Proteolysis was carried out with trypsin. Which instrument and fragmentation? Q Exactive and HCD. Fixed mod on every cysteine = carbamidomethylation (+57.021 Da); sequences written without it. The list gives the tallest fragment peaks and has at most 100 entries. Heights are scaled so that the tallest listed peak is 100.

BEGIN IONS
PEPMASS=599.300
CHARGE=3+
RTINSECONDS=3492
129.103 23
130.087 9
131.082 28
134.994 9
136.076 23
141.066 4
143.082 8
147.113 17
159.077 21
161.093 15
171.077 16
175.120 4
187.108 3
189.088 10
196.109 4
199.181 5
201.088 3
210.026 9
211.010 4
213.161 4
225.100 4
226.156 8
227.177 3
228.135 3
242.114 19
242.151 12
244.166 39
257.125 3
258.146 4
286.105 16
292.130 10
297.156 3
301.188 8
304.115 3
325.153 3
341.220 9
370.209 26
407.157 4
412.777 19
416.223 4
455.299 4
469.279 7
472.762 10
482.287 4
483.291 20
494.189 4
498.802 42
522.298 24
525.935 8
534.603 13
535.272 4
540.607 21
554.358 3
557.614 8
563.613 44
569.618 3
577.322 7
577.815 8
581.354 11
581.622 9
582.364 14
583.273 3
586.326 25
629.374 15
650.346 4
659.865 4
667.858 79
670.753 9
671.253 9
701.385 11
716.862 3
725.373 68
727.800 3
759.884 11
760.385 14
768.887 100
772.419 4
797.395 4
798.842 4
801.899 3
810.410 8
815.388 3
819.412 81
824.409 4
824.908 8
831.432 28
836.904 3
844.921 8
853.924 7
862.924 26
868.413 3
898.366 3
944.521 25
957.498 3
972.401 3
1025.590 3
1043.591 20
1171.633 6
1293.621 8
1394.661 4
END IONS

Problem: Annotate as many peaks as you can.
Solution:
* 129.103 = y1-H2O+
* 130.087 = y1-NH3+
* 131.082 = a2+
* 136.076 = imm Y
* 141.066 = b2-H2O+
* 147.113 = y1+
* 159.077 = b2+
* 161.093 = int. ST-CO
* 171.077 = int. ST-H2O
* 189.088 = int. ST
* 213.161 = int. VI
* 226.156 = y2-H2O+
* 228.135 = y4-H2O++
* 242.114 = b3-H2O+
* 244.166 = y2+
* 286.105 = int. TSD-H2O
* 292.130 = int. YQ
* 304.115 = int. TSD
* 341.220 = int. QVI
* 407.157 = int. DYQ
* 416.223 = y7++
* 472.762 = y8++
* 494.189 = int. SDYQ
* 522.298 = y9++
* 577.322 = y10-H2O++
* 577.815 = y10-NH3++
* 586.326 = y10++
* 629.374 = y5+
* 667.858 = y11++
* 716.862 = y12-NH3++
* 725.373 = y12++
* 759.884 = y13-H2O++
* 760.385 = y13-H2O++ iso1
* 768.887 = y13++
* 810.410 = y14-H2O++
* 819.412 = y14++
* 831.432 = y7+
* 853.924 = y15-H2O++
* 862.924 = y15++
* 944.521 = y8+
* 1043.591 = y9+

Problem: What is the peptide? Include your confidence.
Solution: ASTSDYQVISDRQTPK 99%

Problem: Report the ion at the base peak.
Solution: At m/z 768.887: y13++, corresponding to the last 13 residues (SDYQVISDRQTPK), charge 2+.

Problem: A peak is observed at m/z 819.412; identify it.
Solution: The peak at m/z 819.412 is the ion y14++, which here means the last 14 residues (TSDYQVISDRQTPK), charge 2+.

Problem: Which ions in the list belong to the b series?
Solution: b2.

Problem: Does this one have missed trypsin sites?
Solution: 1 (after R12).